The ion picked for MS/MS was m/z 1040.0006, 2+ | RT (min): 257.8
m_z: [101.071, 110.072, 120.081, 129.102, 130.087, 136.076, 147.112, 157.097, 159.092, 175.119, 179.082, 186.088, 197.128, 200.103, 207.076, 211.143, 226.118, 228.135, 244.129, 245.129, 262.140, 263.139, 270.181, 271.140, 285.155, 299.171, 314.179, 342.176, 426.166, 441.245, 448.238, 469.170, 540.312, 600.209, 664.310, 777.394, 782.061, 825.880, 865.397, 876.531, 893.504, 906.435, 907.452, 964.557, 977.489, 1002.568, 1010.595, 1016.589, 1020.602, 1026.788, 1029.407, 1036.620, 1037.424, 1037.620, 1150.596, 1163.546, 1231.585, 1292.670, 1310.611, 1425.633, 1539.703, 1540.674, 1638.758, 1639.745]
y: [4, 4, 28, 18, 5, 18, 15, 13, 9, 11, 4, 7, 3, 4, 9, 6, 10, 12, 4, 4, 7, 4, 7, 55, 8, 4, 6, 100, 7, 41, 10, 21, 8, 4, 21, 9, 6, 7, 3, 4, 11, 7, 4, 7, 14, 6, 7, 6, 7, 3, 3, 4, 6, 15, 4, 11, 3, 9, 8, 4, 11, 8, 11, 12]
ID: (carb)-LNAVVNDFWAEISESVDK [0.90]
Formula: C92H139N23O32
Calculated monoisotopic mass: 2077.9956 Da
Intensity explained: 62%
Bond coverage: 15 of 17
Protein's organism: Homo sapiens
Precursor neutral mass: 2077.987 Da
Peak assignments: 120.081 Imm-F; 129.102 a1; 130.087 y1-NH3; 147.112 y1; 157.097 b1; 159.092 Imm-W; 186.088 int NA; 244.129 y2-H2O; 262.140 y2; 270.181 int AVV; 271.140 b2; 285.155 int NAV; 314.179 a3; 342.176 b3; 441.245 b4; 448.238 y4; 540.312 b5; 664.310 y6; 777.394 y7; 906.435 y8; 977.489 y9; 1163.546 y10; 1310.611 y11; 1425.633 y12; 1539.703 y13; 1638.758 y14

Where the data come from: Taxon: Homo sapiens. Sample conditions: material: cell line; strain: KURAMOCHI. The proteins underwent trypsin digestion. Precursor fragmentation: HCD.